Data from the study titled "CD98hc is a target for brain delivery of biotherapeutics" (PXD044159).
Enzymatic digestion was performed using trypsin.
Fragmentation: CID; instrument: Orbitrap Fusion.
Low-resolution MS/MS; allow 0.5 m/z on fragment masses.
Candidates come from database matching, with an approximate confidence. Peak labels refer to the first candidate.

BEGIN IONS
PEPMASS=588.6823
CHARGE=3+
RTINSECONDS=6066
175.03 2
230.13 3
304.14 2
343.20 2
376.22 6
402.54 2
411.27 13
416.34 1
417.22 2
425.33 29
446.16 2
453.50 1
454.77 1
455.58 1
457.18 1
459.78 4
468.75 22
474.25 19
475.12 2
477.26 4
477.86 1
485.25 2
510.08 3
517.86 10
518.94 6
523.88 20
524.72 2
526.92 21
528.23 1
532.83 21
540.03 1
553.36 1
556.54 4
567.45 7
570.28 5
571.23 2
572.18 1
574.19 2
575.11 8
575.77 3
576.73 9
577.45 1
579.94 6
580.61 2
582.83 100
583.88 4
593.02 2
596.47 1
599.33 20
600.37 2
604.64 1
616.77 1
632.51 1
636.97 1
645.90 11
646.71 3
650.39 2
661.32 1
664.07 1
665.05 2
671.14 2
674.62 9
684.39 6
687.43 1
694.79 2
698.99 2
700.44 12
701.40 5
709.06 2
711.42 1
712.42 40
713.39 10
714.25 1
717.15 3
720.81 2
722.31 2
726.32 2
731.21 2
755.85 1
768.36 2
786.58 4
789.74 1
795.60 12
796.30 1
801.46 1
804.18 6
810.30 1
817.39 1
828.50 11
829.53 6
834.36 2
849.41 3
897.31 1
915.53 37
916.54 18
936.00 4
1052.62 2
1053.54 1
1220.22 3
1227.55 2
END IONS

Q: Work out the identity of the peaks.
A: p-H2O³⁺ = 582.83 | b5 = 712.42 | y8 = 915.53 | b6²⁺ = 425.33 | b7²⁺ = 468.75 | b8²⁺ = 532.83 | y9²⁺ = 526.92 | b8-H2O²⁺ = 523.88 | b4 = 599.33 | y4 = 474.25 | y8+i = 916.54 | y6 = 700.44 | b13²⁺ = 795.60 | y7 = 828.50 | b10²⁺ = 645.90 | b5+i = 713.39 | y9-H2O²⁺ = 517.86 | b11²⁺ = 674.62 | y7+i = 829.53 | y5-NH3 = 570.28 | y6+i = 701.40 | b7-H2O²⁺ = 459.78 | b13-H2O²⁺ = 786.58 | b6 = 849.41 | b12²⁺ = 731.21 | y3 = 417.22 | y9 = 1052.62 | b4+i = 600.37 | y4+i = 475.12 | y5-NH3+i = 571.23 | y9+i = 1053.54

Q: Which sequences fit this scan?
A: (+229.16)-ALANIHSQLLGLER [0.98]

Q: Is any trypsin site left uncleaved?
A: It has none.